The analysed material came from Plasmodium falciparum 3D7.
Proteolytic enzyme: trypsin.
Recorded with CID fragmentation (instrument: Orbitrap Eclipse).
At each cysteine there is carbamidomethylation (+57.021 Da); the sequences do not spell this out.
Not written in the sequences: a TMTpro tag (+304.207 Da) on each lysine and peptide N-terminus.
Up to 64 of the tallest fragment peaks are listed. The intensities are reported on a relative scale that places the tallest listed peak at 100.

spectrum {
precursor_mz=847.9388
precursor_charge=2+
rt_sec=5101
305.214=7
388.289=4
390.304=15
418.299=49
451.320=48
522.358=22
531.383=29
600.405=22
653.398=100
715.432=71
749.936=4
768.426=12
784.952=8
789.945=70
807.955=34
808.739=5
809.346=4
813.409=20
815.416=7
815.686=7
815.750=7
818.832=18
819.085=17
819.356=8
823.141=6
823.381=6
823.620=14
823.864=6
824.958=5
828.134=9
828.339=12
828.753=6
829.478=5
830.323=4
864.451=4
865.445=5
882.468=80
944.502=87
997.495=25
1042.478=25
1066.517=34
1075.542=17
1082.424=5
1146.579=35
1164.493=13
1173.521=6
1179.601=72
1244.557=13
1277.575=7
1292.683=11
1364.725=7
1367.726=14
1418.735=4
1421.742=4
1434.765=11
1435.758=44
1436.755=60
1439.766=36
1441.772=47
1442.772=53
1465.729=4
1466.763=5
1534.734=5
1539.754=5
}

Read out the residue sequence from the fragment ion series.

A neutral mass of 1693.863 Da follows from the precursor at m/z 847.9388 with charge 2+.

The y ladder begins at 19.018 (water plus a proton) and is read from the C-terminus:
y1 451.320: +432.302 = K(+304.21)
y2 522.358: +71.038 = A
y3 653.398: +131.040 = M
y4 768.426: +115.028 = D
y5 882.468: +114.042 = N
y6 997.495: +115.027 = D
y7 1164.493: +166.998 = S(+79.97)
y8 1277.575: +113.082 = L/I
Subtract the last y ion from the whole peptide (MH+): 417.30 = L/I with the terminal +304.21

b ladder from the N-terminus, baseline proton = 1.007:
b1 418.299: +417.292 = L/I with the terminal +304.21
b2 531.383: +113.084 = L/I
b? 813.409: +282.026 = residues left unassigned
b? 1042.478: +229.069 = possibly D + N (order not shown)
b? 1173.521: +131.043 = M
b? 1244.557: +71.036 = A
Mass difference, last b ion to MH+ minus H2O: 432.30 = K(+304.21)

The match is the peptide LIS(+79.97)DNDMAK. Its calculated mass is 1693.861 Da. Caveat: nothing in these steps tells L from I.

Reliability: near certain, 99%
Matched peaks:
mz,ion
305.214,tag ion
390.304,a(1)
418.299,b(1)
451.320,y(1)
522.358,y(2)
531.383,b(2)
600.405,b(3)-H3PO4
653.398,y(3)
715.432,b(4)-H3PO4
768.426,y(4)
813.409,b(4)
829.478,b(5)-H3PO4
864.451,y(5)-H2O
865.445,y(5)-NH3
882.468,y(5)
944.502,b(6)-H3PO4
997.495,y(6)
1042.478,b(6)
1066.517,y(7)-H3PO4
1075.542,b(7)-H3PO4
1146.579,b(8)-H3PO4
1164.493,y(7)
1173.521,b(7)
1179.601,y(8)-H3PO4
1244.557,b(8)
1277.575,y(8)